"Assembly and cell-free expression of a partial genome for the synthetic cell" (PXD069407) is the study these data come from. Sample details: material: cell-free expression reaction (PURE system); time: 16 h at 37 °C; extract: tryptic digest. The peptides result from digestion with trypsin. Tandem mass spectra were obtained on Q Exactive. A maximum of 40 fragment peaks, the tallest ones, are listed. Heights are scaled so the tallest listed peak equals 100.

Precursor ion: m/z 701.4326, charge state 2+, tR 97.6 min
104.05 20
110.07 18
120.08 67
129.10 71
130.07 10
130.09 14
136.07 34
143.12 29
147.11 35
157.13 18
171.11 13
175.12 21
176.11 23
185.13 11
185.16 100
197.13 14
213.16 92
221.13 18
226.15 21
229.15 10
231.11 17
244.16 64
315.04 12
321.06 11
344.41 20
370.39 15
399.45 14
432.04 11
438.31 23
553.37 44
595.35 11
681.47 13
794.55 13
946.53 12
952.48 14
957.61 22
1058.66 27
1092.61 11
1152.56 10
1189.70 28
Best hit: VLMTYLKPVLPK
Posterior probability: 0.99
Modified residues: none
Molecular formula: C68H116N14O15S
Calculated monoisotopic mass: 1400.8465 Da
Explained intensity: 64%
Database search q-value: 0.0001
From protein: Methionine--tRNA ligase (metG, Q8X7E7)
Protein positions: 487-498
Observed mass: 1400.851 Da
Residues whose order the peaks leave open: V1-L2, V9-L10
Fragment assignments:
y1	147.11
y2	244.16
y5	553.37
y6	681.47
y7	794.55
y8	957.61
y9	1058.66
y10	1189.70
y10(2+)	595.35
b2	213.16
b8	946.53
y1-H2O	129.10
y1-NH3	130.09
y2-H2O	226.15
y4-H2O	438.31
a2	185.16
PV internal	197.13
imm M	104.05
imm Y	136.07